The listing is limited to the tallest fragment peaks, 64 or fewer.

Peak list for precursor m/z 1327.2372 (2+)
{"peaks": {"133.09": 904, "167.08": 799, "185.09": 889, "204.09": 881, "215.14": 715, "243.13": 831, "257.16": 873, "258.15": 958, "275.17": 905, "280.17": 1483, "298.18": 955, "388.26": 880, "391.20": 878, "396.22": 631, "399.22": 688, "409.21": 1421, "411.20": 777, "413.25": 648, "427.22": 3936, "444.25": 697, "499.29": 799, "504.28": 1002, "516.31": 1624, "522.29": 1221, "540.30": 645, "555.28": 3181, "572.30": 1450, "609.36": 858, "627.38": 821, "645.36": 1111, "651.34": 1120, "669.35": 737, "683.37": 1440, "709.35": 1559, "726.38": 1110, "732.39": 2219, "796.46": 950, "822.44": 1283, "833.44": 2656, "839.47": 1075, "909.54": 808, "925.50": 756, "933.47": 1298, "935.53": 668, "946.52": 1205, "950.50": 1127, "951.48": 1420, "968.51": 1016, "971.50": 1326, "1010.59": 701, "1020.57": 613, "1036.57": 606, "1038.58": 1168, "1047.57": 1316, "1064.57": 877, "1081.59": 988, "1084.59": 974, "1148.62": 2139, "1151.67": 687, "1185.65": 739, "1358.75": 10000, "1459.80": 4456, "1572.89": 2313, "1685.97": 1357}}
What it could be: no confident match
Neutral mass: 2652.460 Da

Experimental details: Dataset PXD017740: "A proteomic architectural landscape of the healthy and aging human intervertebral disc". organism=Homo sapiens. Conditions of this sample: material: intervertebral disc; extract: 4M guanidine hydrochloride extract, tryptic peptides; fraction: high pH reversed-phase fraction 2. For digestion, trypsin was used. Setup: Orbitrap Fusion Lumos, HCD.